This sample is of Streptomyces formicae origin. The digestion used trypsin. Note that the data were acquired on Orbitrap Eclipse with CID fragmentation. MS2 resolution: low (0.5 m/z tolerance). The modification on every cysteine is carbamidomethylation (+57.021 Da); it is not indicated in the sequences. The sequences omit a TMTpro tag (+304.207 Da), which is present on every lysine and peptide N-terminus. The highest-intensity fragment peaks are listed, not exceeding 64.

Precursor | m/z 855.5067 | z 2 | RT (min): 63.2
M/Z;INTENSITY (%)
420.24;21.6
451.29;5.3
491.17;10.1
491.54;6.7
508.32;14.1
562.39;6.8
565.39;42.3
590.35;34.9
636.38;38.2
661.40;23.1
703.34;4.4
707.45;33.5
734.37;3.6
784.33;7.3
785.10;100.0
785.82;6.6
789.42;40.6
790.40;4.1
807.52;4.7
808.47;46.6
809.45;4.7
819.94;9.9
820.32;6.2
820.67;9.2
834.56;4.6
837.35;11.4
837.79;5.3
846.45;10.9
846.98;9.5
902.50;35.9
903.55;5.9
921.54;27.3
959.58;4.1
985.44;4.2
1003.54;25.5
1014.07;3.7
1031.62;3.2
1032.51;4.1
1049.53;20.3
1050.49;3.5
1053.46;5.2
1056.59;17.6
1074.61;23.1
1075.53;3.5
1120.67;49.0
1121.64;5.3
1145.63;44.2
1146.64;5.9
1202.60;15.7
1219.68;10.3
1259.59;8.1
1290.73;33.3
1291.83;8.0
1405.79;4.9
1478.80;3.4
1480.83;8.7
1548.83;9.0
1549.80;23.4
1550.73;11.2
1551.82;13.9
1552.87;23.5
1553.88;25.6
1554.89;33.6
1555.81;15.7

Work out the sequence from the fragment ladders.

A precursor at m/z 855.5067 with charge 2+ means a neutral mass of 1708.999 Da.

We read the y series from the C-terminus, starting from water plus a proton (19.018):
y1 451.29: +432.27 = K(+304.21)
y2 508.32: +57.03 = G
y3 565.39: +57.07 = G
y4 636.38: +70.99 = A
y5 707.45: +71.07 = A
y6 808.47: +101.02 = T
y7 921.54: +113.07 = L/I
y8 1049.53: +127.99 = Q
y9 1120.67: +71.14 = A
y10 1219.68: +99.01 = V
y11 1290.73: +71.05 = A
Step from the final y ion to the whole peptide (MH+): 419.28 = D with the terminal +304.21

Reading the b ions from the N-terminus, with a proton (1.007) as the start:
b1 420.24: +419.23 = D with the terminal +304.21
b2 491.17: +70.93 = A
b3 590.35: +99.18 = V
b4 661.40: +71.05 = A
b5 789.42: +128.02 = Q
b6 902.50: +113.08 = L/I
b7 1003.54: +101.04 = T
b8 1074.61: +71.07 = A
b9 1145.63: +71.02 = A
b10 1202.60: +56.97 = G
b11 1259.59: +56.99 = G
Between the last b ion and the whole peptide (MH+ - H2O): 432.41 = K(+304.21)

Peptide: DAVAQITAAGGK | calculated mass: 1708.997 Da. These steps cannot tell L from I.

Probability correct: 0.99
Ion assignments:
- b1, 420.24
- y1, 451.29
- b2, 491.17
- y2, 508.32
- a3, 562.39
- y3, 565.39
- b3, 590.35
- y4, 636.38
- b4, 661.40
- y5, 707.45
- b5, 789.42
- y6, 808.47
- y6 isotope, 809.45
- prec-H2O++, 846.45
- b6, 902.50
- y7, 921.54
- b7-H2O, 985.44
- b7, 1003.54
- y8-H2O, 1031.62
- y8-NH3, 1032.51
- y8, 1049.53
- y8 isotope, 1050.49
- b8-H2O, 1056.59
- b8, 1074.61
- b8 isotope, 1075.53
- y9, 1120.67
- y9 isotope, 1121.64
- b9, 1145.63
- b9 isotope, 1146.64
- b10, 1202.60
- y10, 1219.68
- b11, 1259.59
- y11, 1290.73
- y11 isotope, 1291.83